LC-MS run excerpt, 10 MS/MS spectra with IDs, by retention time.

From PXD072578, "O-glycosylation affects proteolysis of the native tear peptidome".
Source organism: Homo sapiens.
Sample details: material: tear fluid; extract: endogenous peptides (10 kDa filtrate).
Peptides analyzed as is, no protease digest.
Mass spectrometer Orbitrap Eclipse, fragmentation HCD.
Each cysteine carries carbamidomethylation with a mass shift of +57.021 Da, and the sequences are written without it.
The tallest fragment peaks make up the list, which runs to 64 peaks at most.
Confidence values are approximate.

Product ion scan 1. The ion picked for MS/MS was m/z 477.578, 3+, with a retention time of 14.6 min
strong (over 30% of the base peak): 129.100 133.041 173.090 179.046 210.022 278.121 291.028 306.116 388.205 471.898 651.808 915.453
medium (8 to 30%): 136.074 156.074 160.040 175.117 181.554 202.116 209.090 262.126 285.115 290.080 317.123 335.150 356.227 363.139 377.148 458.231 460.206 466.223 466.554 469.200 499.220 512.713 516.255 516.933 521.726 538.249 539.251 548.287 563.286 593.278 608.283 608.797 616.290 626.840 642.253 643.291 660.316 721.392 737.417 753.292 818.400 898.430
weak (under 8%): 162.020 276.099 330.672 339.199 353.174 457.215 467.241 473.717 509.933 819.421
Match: KAGVCPPKKSAQC [near certain, 99%]
Modifications: only the fixed ones
Share of listed intensity explained: 33%
Backbone bonds with an ion: 7 of 12
Neutral mass: 1429.712 Da
Interpreted peaks:
179.046	y1
651.808	y12(2+)
471.898	p-NH3(3+)
133.041	immonium C(cam)
915.453	y8
616.290	y11(2+)
898.430	y8-NH3
458.231	y8(2+)
626.840	b12(2+)
818.400	y7
643.291	y12-NH3(2+)
516.255	b5
290.080	y2-NH3
356.227	b4
499.220	b5-NH3
317.123	int(GVC)
593.278	y5
538.249	y9(2+)
339.199	b4-NH3

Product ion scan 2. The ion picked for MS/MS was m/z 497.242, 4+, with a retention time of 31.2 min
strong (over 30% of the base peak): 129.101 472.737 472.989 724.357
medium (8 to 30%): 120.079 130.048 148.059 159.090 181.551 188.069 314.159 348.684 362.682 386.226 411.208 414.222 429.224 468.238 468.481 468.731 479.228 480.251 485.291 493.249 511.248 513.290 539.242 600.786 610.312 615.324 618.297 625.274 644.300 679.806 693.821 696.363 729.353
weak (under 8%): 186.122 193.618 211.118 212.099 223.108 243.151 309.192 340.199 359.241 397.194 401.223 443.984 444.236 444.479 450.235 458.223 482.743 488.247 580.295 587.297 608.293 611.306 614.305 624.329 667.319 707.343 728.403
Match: GKGMHGGVPGGKQFIENGSE [very likely, 90%]
Modifications: none
Share of listed intensity explained: 24%
Backbone bonds with an ion: 6 of 19
Neutral mass: 1984.939 Da
Interpreted peaks:
724.357	b8
148.059	y1
729.353	y15-H2O(2+)
468.238	b11(2+)
130.048	y1-H2O
120.079	immonium F
362.682	b8(2+)
511.248	b5
696.363	a8
615.324	int(PGGKQF)
411.208	b9(2+)
340.199	int(PGGK)
587.297	b13-H2O(2+)
707.343	b8-NH3
186.122	b2

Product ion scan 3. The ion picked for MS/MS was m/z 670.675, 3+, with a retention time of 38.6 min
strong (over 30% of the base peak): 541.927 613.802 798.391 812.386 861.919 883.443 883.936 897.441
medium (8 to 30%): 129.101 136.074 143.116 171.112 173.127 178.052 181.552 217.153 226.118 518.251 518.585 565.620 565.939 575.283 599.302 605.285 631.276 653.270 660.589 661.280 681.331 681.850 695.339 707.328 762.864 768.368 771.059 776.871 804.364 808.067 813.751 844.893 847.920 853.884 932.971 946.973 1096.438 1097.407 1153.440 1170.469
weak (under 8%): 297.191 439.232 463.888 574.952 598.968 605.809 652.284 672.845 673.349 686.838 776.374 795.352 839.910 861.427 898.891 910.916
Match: YGTERQPRTHYYAVAVV [very likely, 90%]
Modifications: none
Share of listed intensity explained: 35%
Backbone bonds with an ion: 7 of 16
Neutral mass: 2009.003 Da
Interpreted peaks:
897.441	b15(2+)
812.386	b13(2+)
861.919	b14(2+)
613.802	b10(2+)
136.074	immonium Y
695.339	b11(2+)
946.973	b16(2+)
776.871	b12(2+)
217.153	y2
768.368	b12-NH3(2+)
605.285	b10-NH3(2+)

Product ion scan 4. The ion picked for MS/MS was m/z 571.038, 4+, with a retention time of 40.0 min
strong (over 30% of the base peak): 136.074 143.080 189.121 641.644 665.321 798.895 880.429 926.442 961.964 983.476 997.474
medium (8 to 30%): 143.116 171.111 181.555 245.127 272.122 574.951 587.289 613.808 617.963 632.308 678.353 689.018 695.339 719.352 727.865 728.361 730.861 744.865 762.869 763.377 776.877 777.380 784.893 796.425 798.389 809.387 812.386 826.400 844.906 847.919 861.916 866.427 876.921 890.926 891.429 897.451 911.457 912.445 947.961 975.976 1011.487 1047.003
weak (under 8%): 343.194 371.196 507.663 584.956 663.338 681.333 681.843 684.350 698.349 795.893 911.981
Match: AAEVYGTERQPRTHYYAVAV [very likely, 90%]
Modifications: none
Share of listed intensity explained: 51%
Backbone bonds with an ion: 8 of 19
Neutral mass: 2280.123 Da
Interpreted peaks:
136.074	immonium Y
798.895	b14(2+)
997.474	b17(2+)
665.321	b17(3+)
880.429	b15(2+)
189.121	y2
641.644	b16(3+)
961.964	b16(2+)
143.080	b2
272.122	b3
587.289	b15(3+)
1047.003	b18(2+)
171.111	y2-H2O
698.349	b18(3+)
371.196	b4

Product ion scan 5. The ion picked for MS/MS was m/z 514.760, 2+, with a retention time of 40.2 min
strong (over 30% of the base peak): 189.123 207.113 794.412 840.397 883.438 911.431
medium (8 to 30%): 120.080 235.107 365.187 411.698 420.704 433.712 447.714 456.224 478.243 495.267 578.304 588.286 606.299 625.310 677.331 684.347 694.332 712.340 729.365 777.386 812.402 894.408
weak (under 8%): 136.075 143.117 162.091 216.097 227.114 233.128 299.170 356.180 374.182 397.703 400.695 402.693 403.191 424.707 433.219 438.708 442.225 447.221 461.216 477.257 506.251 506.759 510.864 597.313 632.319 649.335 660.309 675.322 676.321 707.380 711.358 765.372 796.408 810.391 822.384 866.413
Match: SFSRFSQAV [near certain, 99%]
Modifications: none
Share of listed intensity explained: 75%
Backbone bonds with an ion: 7 of 8
Neutral mass: 1027.505 Da
Interpreted peaks:
207.113	a2
840.397	b7
794.412	y7
911.431	b8
189.123	y2
883.438	a8
812.402	a7
120.080	immonium F
712.340	b6
235.107	b2
777.386	y7-NH3
478.243	b4
456.224	b8(2+)
411.698	b7-H2O(2+)
694.332	b6-H2O
447.714	b8-NH3(2+)
684.347	a6
420.704	b7(2+)
625.310	b5
894.408	b8-NH3
447.221	b8-H2O(2+)
707.380	y6
216.097	int(SQ)
299.170	y3-H2O
822.384	b7-H2O
597.313	a5
461.216	b4-NH3
506.251	p-NH3(2+)

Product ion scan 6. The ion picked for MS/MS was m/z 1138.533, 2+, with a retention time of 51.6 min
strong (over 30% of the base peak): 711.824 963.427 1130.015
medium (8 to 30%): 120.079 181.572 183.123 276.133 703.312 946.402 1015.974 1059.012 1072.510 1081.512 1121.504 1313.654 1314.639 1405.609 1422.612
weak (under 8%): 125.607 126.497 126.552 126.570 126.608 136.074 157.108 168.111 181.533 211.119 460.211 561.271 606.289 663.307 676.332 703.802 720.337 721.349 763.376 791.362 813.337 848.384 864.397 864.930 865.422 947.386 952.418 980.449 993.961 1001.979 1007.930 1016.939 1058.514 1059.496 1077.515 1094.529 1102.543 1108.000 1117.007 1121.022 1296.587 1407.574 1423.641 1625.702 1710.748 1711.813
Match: RATNYNAGDRSTDYGIFQIN [very likely, 90%]
Modifications: none
Share of listed intensity explained: 56%
Backbone bonds with an ion: 6 of 19
Neutral mass: 2275.051 Da
Interpreted peaks:
1130.015	p-NH3(2+)
711.824	b13(2+)
963.427	b9
703.312	b6-NH3
1405.609	b13-NH3
120.079	immonium F
1313.654	y11
946.402	b9-NH3
1015.974	b18(2+)
276.133	int(FQ)
1422.612	b13
1072.510	b19(2+)
136.074	immonium Y
720.337	b6
813.337	b15-NH3(2+)
1625.702	b15-NH3
211.119	b2-NH3
606.289	b5

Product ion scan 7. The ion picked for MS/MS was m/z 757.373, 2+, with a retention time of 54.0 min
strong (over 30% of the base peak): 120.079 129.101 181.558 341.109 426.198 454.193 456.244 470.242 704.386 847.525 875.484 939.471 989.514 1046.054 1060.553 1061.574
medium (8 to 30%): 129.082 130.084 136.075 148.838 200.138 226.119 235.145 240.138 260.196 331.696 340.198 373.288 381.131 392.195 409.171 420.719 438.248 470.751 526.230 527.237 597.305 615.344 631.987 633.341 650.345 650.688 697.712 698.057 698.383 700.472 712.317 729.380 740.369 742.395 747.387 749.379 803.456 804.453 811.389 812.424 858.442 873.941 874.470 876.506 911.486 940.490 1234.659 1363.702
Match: (pyro)-QDNIADAVACAKRV [very likely, 90%]
Modifications: cyclisation to pyroglutamate on the N-terminus
Share of listed intensity explained: 20%
Backbone bonds with an ion: 5 of 13
Neutral mass: 1512.731 Da
Interpreted peaks:
426.198	a4
341.109	b3
1060.553	y10
989.514	y9
704.386	y6
454.193	b4
803.456	y7

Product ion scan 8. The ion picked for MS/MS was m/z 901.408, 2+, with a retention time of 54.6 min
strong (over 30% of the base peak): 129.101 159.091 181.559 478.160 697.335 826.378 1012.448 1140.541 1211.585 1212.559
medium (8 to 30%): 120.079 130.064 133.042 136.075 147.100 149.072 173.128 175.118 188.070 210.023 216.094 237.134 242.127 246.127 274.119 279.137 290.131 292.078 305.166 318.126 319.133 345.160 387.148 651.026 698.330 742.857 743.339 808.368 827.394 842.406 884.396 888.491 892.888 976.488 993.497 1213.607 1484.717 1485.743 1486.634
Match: WMCLAKWESGYNTR [near certain, 99%]
Modifications: only the fixed ones
Share of listed intensity explained: 51%
Backbone bonds with an ion: 9 of 13
Neutral mass: 1800.801 Da
Interpreted peaks:
1012.448	y8
1140.541	y9
1211.585	y10
826.378	y7
697.335	y6
159.091	immonium W
478.160	b3
290.131	a2
345.160	int(CLA)
136.075	immonium Y
742.857	y12(2+)
808.368	y13(2+)
892.888	p-NH3(2+)
175.118	y1
1484.717	y12
318.126	b2
292.078	int(MC)

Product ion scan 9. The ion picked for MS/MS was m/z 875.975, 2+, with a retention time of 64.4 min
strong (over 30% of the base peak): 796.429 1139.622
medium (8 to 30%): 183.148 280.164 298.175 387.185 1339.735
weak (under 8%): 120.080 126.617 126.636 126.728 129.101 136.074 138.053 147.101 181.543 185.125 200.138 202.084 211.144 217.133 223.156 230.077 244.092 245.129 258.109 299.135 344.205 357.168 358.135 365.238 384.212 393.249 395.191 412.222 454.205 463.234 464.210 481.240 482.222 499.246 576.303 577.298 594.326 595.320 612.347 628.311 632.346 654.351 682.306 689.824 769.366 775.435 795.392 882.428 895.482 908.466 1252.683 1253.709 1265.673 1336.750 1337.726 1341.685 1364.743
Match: NSPLSLPFVPGRVPPSS [near certain, 99%]
Modifications: none
Share of listed intensity explained: 66%
Backbone bonds with an ion: 8 of 16
Neutral mass: 1749.935 Da
Interpreted peaks:
1139.622	y11
796.429	y8
387.185	y4
280.164	int(SPL-H2O)
1339.735	y13
298.175	int(SPL)
183.148	int(PL-CO)
594.326	b6-H2O
1252.683	y12
1364.743	b13
211.144	int(PL)
775.435	y15(2+)
481.240	b5-H2O
245.129	int(PF)
595.320	b6-NH3
499.246	b5
120.080	immonium F
895.482	y9
482.222	b5-NH3
217.133	int(PF-CO)
612.347	b6
202.084	b2
299.135	b3
412.222	b4
395.191	b4-NH3

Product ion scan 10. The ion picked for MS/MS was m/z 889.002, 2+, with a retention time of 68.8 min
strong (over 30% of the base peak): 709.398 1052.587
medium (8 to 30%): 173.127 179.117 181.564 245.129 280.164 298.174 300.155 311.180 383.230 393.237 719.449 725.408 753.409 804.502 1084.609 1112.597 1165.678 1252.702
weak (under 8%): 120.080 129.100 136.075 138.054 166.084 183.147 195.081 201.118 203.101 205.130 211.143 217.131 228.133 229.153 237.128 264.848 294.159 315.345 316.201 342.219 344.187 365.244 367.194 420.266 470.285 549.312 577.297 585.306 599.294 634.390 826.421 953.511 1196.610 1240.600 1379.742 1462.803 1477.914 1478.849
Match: LNSPLSLPFVPGRVPPS [very likely, 90%]
Modifications: none
Share of listed intensity explained: 38%
Backbone bonds with an ion: 6 of 16
Neutral mass: 1775.989 Da
Interpreted peaks:
1052.587	y10
709.398	y7
300.155	y3
280.164	int(SPL-H2O)
298.174	int(SPL)
1252.702	y12
311.180	int(PGR)
203.101	y2
120.080	immonium F
228.133	b2